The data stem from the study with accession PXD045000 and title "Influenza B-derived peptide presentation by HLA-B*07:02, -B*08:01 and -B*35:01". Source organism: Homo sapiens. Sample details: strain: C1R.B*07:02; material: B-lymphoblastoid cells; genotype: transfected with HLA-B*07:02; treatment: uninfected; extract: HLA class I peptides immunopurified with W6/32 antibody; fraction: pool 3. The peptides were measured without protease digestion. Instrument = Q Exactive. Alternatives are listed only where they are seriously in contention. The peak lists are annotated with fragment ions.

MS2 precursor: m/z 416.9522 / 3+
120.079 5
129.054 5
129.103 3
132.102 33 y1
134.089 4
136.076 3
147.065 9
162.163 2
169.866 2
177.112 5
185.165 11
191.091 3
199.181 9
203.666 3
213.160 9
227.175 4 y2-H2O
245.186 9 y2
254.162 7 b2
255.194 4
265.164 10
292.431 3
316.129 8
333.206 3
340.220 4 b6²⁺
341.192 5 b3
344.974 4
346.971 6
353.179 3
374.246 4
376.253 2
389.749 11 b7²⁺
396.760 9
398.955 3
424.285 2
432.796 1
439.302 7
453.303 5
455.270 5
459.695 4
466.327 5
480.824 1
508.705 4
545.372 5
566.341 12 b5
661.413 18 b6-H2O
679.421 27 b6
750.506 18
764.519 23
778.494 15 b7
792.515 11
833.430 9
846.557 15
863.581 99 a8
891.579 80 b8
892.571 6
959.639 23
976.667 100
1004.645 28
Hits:
* RPSPKLVLIIL [near certain]
PTMs: none; Chemical formula: C60H109N15O13; Calculated mass: 1247.8329 Da; Precursor mass error: +1.5 ppm; Bond coverage: 8 of 10; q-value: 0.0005; From protein: Probable E3 ubiquitin-protein ligase HECTD4 (HECTD4, Q9Y4D8)